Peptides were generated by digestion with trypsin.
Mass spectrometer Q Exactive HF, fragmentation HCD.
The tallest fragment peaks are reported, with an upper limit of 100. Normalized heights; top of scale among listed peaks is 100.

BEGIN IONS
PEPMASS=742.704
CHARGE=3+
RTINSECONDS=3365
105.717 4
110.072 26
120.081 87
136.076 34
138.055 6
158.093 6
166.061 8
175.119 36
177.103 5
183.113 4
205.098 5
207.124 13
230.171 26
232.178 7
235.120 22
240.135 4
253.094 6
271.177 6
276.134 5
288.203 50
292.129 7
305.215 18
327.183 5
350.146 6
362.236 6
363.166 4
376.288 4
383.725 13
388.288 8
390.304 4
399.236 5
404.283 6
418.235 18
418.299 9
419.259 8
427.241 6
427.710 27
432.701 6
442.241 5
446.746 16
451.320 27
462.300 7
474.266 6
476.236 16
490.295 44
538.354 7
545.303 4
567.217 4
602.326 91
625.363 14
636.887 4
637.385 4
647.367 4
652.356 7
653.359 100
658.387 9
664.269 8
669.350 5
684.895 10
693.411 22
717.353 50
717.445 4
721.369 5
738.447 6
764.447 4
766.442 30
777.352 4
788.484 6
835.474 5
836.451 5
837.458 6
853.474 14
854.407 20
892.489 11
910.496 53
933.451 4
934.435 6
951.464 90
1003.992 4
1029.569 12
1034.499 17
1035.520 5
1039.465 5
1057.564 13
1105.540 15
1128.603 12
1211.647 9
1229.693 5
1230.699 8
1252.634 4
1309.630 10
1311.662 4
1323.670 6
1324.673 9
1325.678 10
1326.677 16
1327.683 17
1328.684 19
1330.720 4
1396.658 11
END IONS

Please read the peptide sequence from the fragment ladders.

Neutral mass 2225.090 Da (precursor m/z 742.704, 3+).

y ladder, starting at 19.018 for water plus a proton, read from the C-terminus:
y1 175.119: +156.101 = R
y2 288.203: +113.084 = L/I
y(n) 474.266: +186.063 = a gap that may be W, or A + D, or E + G (this step gives no order)
y(n) 545.303: +71.037 = A
y(n) 602.326: +57.023 = G
y(n) 717.353: +115.027 = D
y(n) 854.407: +137.054 = H
y(n) 951.464: +97.057 = P
Interval from the last y ion to the full peptide (MH+): 1274.63 = a gap that this step does not resolve

Beginning at a proton (1.007), read the b ions from the N-terminus:
b1 362.236: +361.229 = G with the terminal +304.21
b2 419.259: +57.023 = G
b3 490.295: +71.036 = A
b4 653.359: +163.064 = Y
b5 766.442: +113.083 = L/I
b6 853.474: +87.032 = S
b7 910.496: +57.022 = G
b8 1057.564: +147.068 = F
b9 1128.603: +71.039 = A

Across the two ladders, b 1128.603 to the complement of y 951.464: 147.04 = M(+15.99)

So far the sequence reads (+304.21)-GGAYLSGFAM(+15.99)PHDGA<186.063>LR, with masses in place of the unread parts. Any L could be I.

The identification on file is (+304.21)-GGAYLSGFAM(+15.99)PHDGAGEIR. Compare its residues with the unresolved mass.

- GE: calculated 186.064, observed 186.063
Total: 2225.086 Da calculated, 2225.090 Da from the precursor.

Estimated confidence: 99%
Fragment matches:
imm. H: 110.072
imm. F: 120.081
imm. Y: 136.076
y1-NH3: 158.093
y1: 175.119
GF-CO internal: 177.103
GF internal: 205.098
PH-CO internal: 207.124
PH internal: 235.120
HD internal: 253.094
y2-NH3: 271.177
GFA internal: 276.134
y2: 288.203
GAY internal: 292.129
whole tag: 305.215
PHD internal: 350.146
b1: 362.236
SGFA internal: 363.166
y3-H2O: 399.236
b2: 419.259
y8²⁺: 427.710
a3: 462.300
y4: 474.266
y9²⁺: 476.236
b3: 490.295
y5: 545.303
y6: 602.326
a4: 625.363
b4: 653.359
y7: 717.353
precursor-CH4SO³⁺: 721.369
a5: 738.447
b5: 766.442
b6: 853.474
y8: 854.407
b7-H2O: 892.489
b7: 910.496
y9-H2O: 933.451
y9-NH3: 934.435
y9: 951.464
a8: 1029.569
y10-CH4SO: 1034.499
b8: 1057.564
y11-CH4SO: 1105.540
b9: 1128.603
y13-CH4SO: 1309.630
y14-CH4SO: 1396.658